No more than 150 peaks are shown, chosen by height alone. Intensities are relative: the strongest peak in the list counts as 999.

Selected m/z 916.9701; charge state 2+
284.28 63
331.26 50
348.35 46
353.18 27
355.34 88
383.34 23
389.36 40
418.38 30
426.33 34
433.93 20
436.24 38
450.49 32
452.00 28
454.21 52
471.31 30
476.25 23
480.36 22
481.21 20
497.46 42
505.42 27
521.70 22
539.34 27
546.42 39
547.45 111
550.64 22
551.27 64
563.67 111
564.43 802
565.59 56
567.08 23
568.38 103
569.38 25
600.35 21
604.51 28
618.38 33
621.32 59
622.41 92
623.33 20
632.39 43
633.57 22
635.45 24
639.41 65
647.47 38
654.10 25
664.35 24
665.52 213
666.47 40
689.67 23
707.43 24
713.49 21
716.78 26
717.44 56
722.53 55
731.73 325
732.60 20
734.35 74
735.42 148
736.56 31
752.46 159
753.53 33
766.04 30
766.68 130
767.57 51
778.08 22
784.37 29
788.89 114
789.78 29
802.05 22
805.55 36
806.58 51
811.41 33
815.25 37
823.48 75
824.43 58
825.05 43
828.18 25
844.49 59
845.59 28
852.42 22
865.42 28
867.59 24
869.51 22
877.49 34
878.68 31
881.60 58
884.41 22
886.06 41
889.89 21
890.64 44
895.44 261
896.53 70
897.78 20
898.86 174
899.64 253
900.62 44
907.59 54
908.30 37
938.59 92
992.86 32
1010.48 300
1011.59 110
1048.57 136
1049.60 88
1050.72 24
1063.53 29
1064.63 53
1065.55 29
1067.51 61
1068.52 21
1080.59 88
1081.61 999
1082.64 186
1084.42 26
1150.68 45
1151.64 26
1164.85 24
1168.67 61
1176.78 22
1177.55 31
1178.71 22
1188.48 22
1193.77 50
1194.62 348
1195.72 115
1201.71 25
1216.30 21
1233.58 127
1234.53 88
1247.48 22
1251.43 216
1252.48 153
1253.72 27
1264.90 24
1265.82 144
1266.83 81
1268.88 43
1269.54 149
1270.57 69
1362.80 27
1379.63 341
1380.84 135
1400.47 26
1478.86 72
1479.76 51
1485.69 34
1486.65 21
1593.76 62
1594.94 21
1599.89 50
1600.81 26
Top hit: APADVNAIADETTPLNSK(+6)
Probability correct: 99%
Alternative assignments: none close
Calculated monoisotopic mass: 1831.9259 Da; Precursor error: -0.1 ppm; Bonds covered: 10 of 17; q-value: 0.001; Taxon: Saccharomyces cerevisiae; Measured neutral mass: 1831.926 Da; Order taken from the database: A1-D4, P14-K18
Fragment annotation:
b4 355.34
a5 426.33
b5-H2O 436.24
b5 454.21
y5-H2O 546.42
y5-NH3 547.45
b6-NH3 551.27
y5 564.43
y5 isotope 565.59
b6 568.38
b6 isotope 569.38
b7-H2O 621.32
b7-NH3 622.41
b7-NH3 isotope 623.33
b7 639.41
y6-H2O 647.47
y6 665.52
y6 isotope 666.47
b8-H2O 734.35
b8-NH3 735.42
b8-NH3 isotope 736.56
b8 752.46
b8 isotope 753.53
y7 766.68
y7 isotope 767.57
b9-H2O 805.55
b9 823.48
y8-H2O 877.49
y8 895.44
y8 isotope 896.53
b10 938.59
y9 1010.48
y9 isotope 1011.59
y10-NH3 1064.63
y10-NH3 isotope 1065.55
b11 1067.51
b11 isotope 1068.52
y10 1081.61
y10 isotope 1082.64
b12-H2O 1150.68
b12 1168.67
y11-H2O 1176.78
y11 1194.62
y11 isotope 1195.72
y12 1265.82
y12 isotope 1266.83
b13 1269.54
b13 isotope 1270.57
y13 1379.63
y14 1478.86

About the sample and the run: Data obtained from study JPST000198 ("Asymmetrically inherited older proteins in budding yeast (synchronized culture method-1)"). Source organism: Saccharomyces cerevisiae. Conditions of this sample: material: mother cells; treatment: alpha-factor synchronization; time: one cell cycle after G1 release; fraction: fraction 2. Proteolysis: trypsin. Run on LTQ Orbitrap. Fragment masses are of low resolution, good to about 0.5 m/z.